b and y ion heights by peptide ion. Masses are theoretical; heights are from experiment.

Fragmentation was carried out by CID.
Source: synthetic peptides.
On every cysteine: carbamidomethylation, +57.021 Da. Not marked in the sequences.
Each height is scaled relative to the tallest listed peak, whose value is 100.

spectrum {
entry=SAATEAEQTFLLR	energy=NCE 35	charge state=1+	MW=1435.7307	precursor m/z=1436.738
mass & rel_int & label \\
401.287 & 1 & y3 \\
460.204 & 2 & b5 \\
531.241 & 3 & b6 \\
548.355 & 6 & y4 \\
649.403 & 6 & y5 \\
660.284 & 5 & b7 \\
777.462 & 59 & y6 \\
788.342 & 3 & b8 \\
889.390 & 7 & b9 \\
906.504 & 6 & y7 \\
977.541 & 100 & y8 \\
1036.458 & 3 & b10 \\
1106.584 & 7 & y9 \\
1149.542 & 5 & b11 \\
1207.632 & 9 & y10 \\
1262.626 & 3 & b12 \\
1278.669 & 23 & y11 \\
1349.706 & 6 & y12 \\
}

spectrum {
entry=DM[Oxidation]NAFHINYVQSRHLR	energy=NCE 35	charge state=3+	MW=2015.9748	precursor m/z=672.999
mass & rel_int & label \\
213.135 & 1 & y3++ \\
263.070 & 5 & b2 \\
288.203 & 4 & y2 \\
291.185 & 1 & y4++ \\
334.701 & 3 & y5++ \\
377.113 & 5 & b3 \\
423.184 & 2 & b7++ \\
425.262 & 2 & y3 \\
448.150 & 11 & b4 \\
448.265 & 11 & y7++ \\
480.206 & 2 & b8++ \\
561.737 & 3 & b9++ \\
581.363 & 6 & y4 \\
586.818 & 37 & y9++ \\
611.271 & 6 & b10++ \\
643.360 & 26 & y10++ \\
668.395 & 1 & y5 \\
711.889 & 67 & y11++ \\
718.817 & 1 & b12++ \\
732.277 & 5 & b6 \\
785.423 & 100 & y12++ \\
796.454 & 5 & y6 \\
796.867 & 5 & b13++ \\
820.942 & 43 & y13++ \\
845.361 & 7 & b7 \\
865.397 & 11 & b14++ \\
877.964 & 74 & y14++ \\
895.522 & 2 & y7 \\
921.939 & 6 & b15++ \\
951.481 & 2 & y15++ \\
959.404 & 4 & b8 \\
1058.585 & 1 & y8 \\
1122.467 & 1 & b9 \\
1172.628 & 1 & y9 \\
1221.536 & 1 & b10 \\
1285.712 & 1 & y10 \\
}

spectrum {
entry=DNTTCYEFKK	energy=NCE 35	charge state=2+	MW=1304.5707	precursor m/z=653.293
mass & rel_int & label \\
230.077 & 9 & b2 \\
275.208 & 4 & y2 \\
331.125 & 5 & b3 \\
422.276 & 19 & y3 \\
432.173 & 1 & b4 \\
437.710 & 2 & y6++ \\
488.234 & 7 & y7++ \\
538.758 & 44 & y8++ \\
551.319 & 11 & y4 \\
580.240 & 2 & b9++ \\
592.203 & 4 & b5 \\
595.779 & 100 & y9++ \\
714.382 & 19 & y5 \\
755.266 & 2 & b6 \\
874.413 & 46 & y6 \\
884.309 & 5 & b7 \\
975.460 & 54 & y7 \\
1031.377 & 5 & b8 \\
1076.508 & 22 & y8 \\
1159.472 & 3 & b9 \\
1190.551 & 1 & y9 \\
}

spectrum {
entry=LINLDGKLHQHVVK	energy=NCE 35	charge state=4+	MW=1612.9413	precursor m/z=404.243
mass & rel_int & label \\
147.113 & 2 & y1 \\
161.441 & 1 & y4+++ \\
173.128 & 1 & y3++ \\
204.127 & 1 & y5+++ \\
227.175 & 15 & b2 \\
246.181 & 1 & y2 \\
249.814 & 1 & y6+++ \\
287.508 & 1 & y7+++ \\
305.687 & 2 & y5++ \\
330.207 & 1 & y8+++ \\
341.218 & 4 & b3 \\
345.250 & 2 & y3 \\
349.214 & 100 & y9+++ \\
374.217 & 2 & y6++ \\
378.221 & 2 & b10+++ \\
387.556 & 4 & y10+++ \\
430.759 & 5 & y7++ \\
434.269 & 1 & b8++ \\
454.302 & 2 & b4 \\
482.309 & 3 & y4 \\
489.953 & 3 & b13+++ \\
502.798 & 4 & b9++ \\
523.317 & 13 & y9++ \\
566.827 & 2 & b10++ \\
569.329 & 14 & b5 \\
580.830 & 39 & y10++ \\
610.367 & 1 & y5 \\
626.351 & 1 & b6 \\
635.357 & 2 & b11++ \\
637.372 & 10 & y11++ \\
684.891 & 3 & b12++ \\
694.394 & 7 & y12++ \\
747.426 & 1 & y6 \\
754.446 & 1 & b7 \\
860.510 & 1 & y7 \\
867.530 & 1 & b8 \\
988.605 & 1 & y8 \\
}

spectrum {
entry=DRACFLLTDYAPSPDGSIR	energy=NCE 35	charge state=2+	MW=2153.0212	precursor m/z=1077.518
mass & rel_int & label \\
375.235 & 1 & y3 \\
432.257 & 42 & y4 \\
450.233 & 1 & y9++ \\
503.203 & 2 & b4 \\
531.764 & 1 & y10++ \\
547.283 & 3 & y5 \\
589.278 & 1 & y11++ \\
628.292 & 2 & b10++ \\
639.802 & 1 & y12++ \\
644.336 & 3 & y6 \\
650.271 & 1 & b5 \\
696.344 & 1 & y13++ \\
712.337 & 1 & b12++ \\
731.368 & 2 & y7 \\
763.356 & 4 & b6 \\
804.380 & 1 & b14++ \\
826.420 & 2 & y15++ \\
828.421 & 13 & y8 \\
861.893 & 1 & b15++ \\
876.440 & 6 & b7 \\
890.404 & 3 & b16++ \\
899.458 & 7 & y9 \\
906.435 & 1 & y16++ \\
933.920 & 3 & b17++ \\
977.487 & 13 & b8 \\
990.462 & 7 & b18++ \\
1020.004 & 100 & y18++ \\
1062.521 & 74 & y10 \\
1092.514 & 70 & b9 \\
1177.548 & 5 & y11 \\
1255.578 & 8 & b10 \\
1278.596 & 4 & y12 \\
1326.615 & 13 & b11 \\
1391.680 & 6 & y13 \\
1423.667 & 2 & b12 \\
1504.764 & 3 & y14 \\
1510.699 & 8 & b13 \\
1607.752 & 13 & b14 \\
1651.833 & 2 & y15 \\
1722.779 & 81 & b15 \\
1779.801 & 1 & b16 \\
1811.863 & 1 & y16 \\
1866.833 & 1 & b17 \\
1882.900 & 2 & y17 \\
1979.917 & 5 & b18 \\
}

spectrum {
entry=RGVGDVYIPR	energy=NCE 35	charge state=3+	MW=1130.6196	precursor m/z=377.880
mass & rel_int & label \\
157.103 & 1 & b3++ \\
175.119 & 4 & y1 \\
193.132 & 6 & y3++ \\
214.130 & 1 & b2 \\
243.127 & 2 & b5++ \\
272.172 & 43 & y2 \\
274.663 & 77 & y4++ \\
292.661 & 32 & b6++ \\
313.198 & 1 & b3 \\
324.197 & 10 & y5++ \\
370.220 & 2 & b4 \\
374.193 & 1 & b7++ \\
381.711 & 1 & y6++ \\
385.256 & 74 & y3 \\
410.222 & 3 & y7++ \\
430.735 & 53 & b8++ \\
479.261 & 3 & b9++ \\
485.247 & 66 & b5 \\
488.267 & 1 & y9++ \\
548.319 & 100 & y4 \\
584.315 & 85 & b6 \\
647.388 & 1 & y5 \\
747.378 & 17 & b7 \\
762.414 & 1 & y6 \\
819.436 & 1 & y7 \\
860.462 & 1 & b8 \\
}

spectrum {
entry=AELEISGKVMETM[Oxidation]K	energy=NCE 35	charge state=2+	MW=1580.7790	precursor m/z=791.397
mass & rel_int & label \\
294.148 & 6 & y2 \\
314.171 & 10 & b3 \\
395.196 & 20 & y3 \\
414.727 & 6 & b8++ \\
443.214 & 31 & b4 \\
464.261 & 3 & b9++ \\
470.236 & 5 & y8++ \\
524.238 & 10 & y4 \\
556.298 & 11 & b5 \\
570.294 & 19 & y10++ \\
594.302 & 6 & b11++ \\
634.815 & 26 & y11++ \\
643.330 & 14 & b6 \\
655.279 & 33 & y5 \\
691.357 & 100 & y12++ \\
700.351 & 8 & b7 \\
718.344 & 5 & b13++ \\
754.347 & 39 & y6 \\
828.446 & 9 & b8 \\
882.442 & 14 & y7 \\
927.515 & 28 & b9 \\
939.464 & 46 & y8 \\
1026.496 & 93 & y9 \\
1058.555 & 18 & b10 \\
1139.580 & 35 & y10 \\
1187.598 & 30 & b11 \\
1268.622 & 12 & y11 \\
1288.645 & 4 & b12 \\
1381.707 & 4 & y12 \\
1435.681 & 10 & b13 \\
}

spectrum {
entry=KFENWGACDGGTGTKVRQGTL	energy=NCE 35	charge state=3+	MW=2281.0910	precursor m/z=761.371
mass & rel_int & label \\
233.150 & 1 & y2 \\
260.132 & 1 & b4++ \\
276.171 & 3 & b2 \\
290.171 & 1 & y3 \\
337.203 & 1 & y6++ \\
353.171 & 1 & b5++ \\
381.682 & 1 & b6++ \\
401.251 & 3 & y7++ \\
405.213 & 6 & b3 \\
417.201 & 1 & b7++ \\
418.230 & 1 & y4 \\
451.775 & 3 & y8++ \\
480.285 & 7 & y9++ \\
497.216 & 1 & b8++ \\
519.256 & 2 & b4 \\
530.809 & 4 & y10++ \\
559.320 & 5 & y11++ \\
574.331 & 20 & y5 \\
583.240 & 2 & b10++ \\
587.831 & 37 & y12++ \\
645.344 & 8 & y13++ \\
662.275 & 2 & b12++ \\
673.399 & 28 & y6 \\
705.336 & 10 & b5 \\
725.359 & 12 & y14++ \\
741.309 & 3 & b14++ \\
762.357 & 1 & b6 \\
789.389 & 69 & y16++ \\
801.494 & 13 & y7 \\
805.357 & 2 & b15++ \\
833.394 & 7 & b7 \\
854.891 & 7 & b16++ \\
882.428 & 37 & y17++ \\
902.542 & 8 & y8 \\
932.942 & 7 & b17++ \\
939.450 & 43 & y18++ \\
959.563 & 17 & y9 \\
993.425 & 3 & b8 \\
996.971 & 4 & b18++ \\
1003.971 & 55 & y19++ \\
1025.482 & 3 & b19++ \\
1060.611 & 8 & y10 \\
1076.005 & 1 & b20++ \\
1077.505 & 100 & y20++ \\
1108.452 & 24 & b9 \\
1117.632 & 2 & y11 \\
1165.473 & 1 & b10 \\
1174.654 & 13 & y12 \\
1222.495 & 2 & b11 \\
1289.681 & 3 & y13 \\
1323.542 & 2 & b12 \\
1380.564 & 1 & b13 \\
1449.711 & 1 & y14 \\
1481.611 & 1 & b14 \\
1520.749 & 1 & y15 \\
1577.770 & 1 & y16 \\
1609.706 & 1 & b15 \\
1708.775 & 1 & b16 \\
1763.849 & 1 & y17 \\
1877.892 & 1 & y18 \\
}

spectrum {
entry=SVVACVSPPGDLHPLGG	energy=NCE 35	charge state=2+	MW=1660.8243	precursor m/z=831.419
mass & rel_int & label \\
246.145 & 1 & y3 \\
286.176 & 1 & b3 \\
343.198 & 3 & y4 \\
357.213 & 3 & b4 \\
383.198 & 1 & y8++ \\
480.251 & 3 & y10++ \\
480.257 & 3 & y5 \\
517.244 & 5 & b5 \\
523.767 & 1 & y11++ \\
593.341 & 8 & y6 \\
616.312 & 11 & b6 \\
653.316 & 4 & y13++ \\
660.324 & 1 & b13++ \\
688.835 & 9 & y14++ \\
703.344 & 24 & b7 \\
708.367 & 2 & y7 \\
738.369 & 9 & y15++ \\
765.389 & 5 & y8 \\
765.393 & 5 & b15++ \\
787.903 & 2 & y16++ \\
793.903 & 3 & b16++ \\
800.397 & 4 & b8 \\
862.442 & 6 & y9 \\
897.450 & 1 & b9 \\
954.471 & 2 & b10 \\
959.495 & 100 & y10 \\
1046.526 & 59 & y11 \\
1069.498 & 4 & b11 \\
1145.595 & 13 & y12 \\
1182.582 & 3 & b12 \\
1305.626 & 8 & y13 \\
1319.641 & 5 & b13 \\
1376.663 & 3 & y14 \\
1475.731 & 1 & y15 \\
}

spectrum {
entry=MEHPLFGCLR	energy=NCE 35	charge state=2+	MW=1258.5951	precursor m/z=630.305
mass & rel_int & label \\
175.119 & 1 & y1 \\
261.090 & 1 & b2 \\
288.203 & 1 & y2 \\
378.181 & 1 & b6++ \\
383.207 & 1 & y6++ \\
398.149 & 34 & b3 \\
431.734 & 8 & y7++ \\
448.234 & 1 & y3 \\
486.707 & 1 & b8++ \\
495.202 & 1 & b4 \\
500.263 & 50 & y8++ \\
505.255 & 8 & y4 \\
543.249 & 1 & b9++ \\
564.785 & 3 & y9++ \\
608.286 & 6 & b5 \\
652.324 & 8 & y5 \\
755.354 & 5 & b6 \\
765.408 & 8 & y6 \\
812.376 & 1 & b7 \\
862.460 & 100 & y7 \\
972.407 & 1 & b8 \\
999.519 & 4 & y8 \\
1085.491 & 2 & b9 \\
1128.562 & 1 & y9 \\
}

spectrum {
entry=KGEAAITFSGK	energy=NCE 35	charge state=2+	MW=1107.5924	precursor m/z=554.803
mass & rel_int & label \\
186.124 & 5 & b2 \\
204.134 & 6 & y2 \\
229.124 & 1 & b5++ \\
270.145 & 2 & y5++ \\
291.166 & 14 & y3 \\
315.166 & 5 & b3 \\
336.190 & 5 & b7++ \\
362.205 & 1 & y7++ \\
386.203 & 7 & b4 \\
438.235 & 13 & y4 \\
453.240 & 1 & b9++ \\
457.241 & 11 & b5 \\
481.751 & 2 & b10++ \\
490.756 & 3 & y10++ \\
539.282 & 34 & y5 \\
570.325 & 14 & b6 \\
652.366 & 24 & y6 \\
671.372 & 7 & b7 \\
723.404 & 30 & y7 \\
794.441 & 29 & y8 \\
818.441 & 11 & b8 \\
905.473 & 12 & b9 \\
923.483 & 19 & y9 \\
962.494 & 15 & b10 \\
980.505 & 100 & y10 \\
}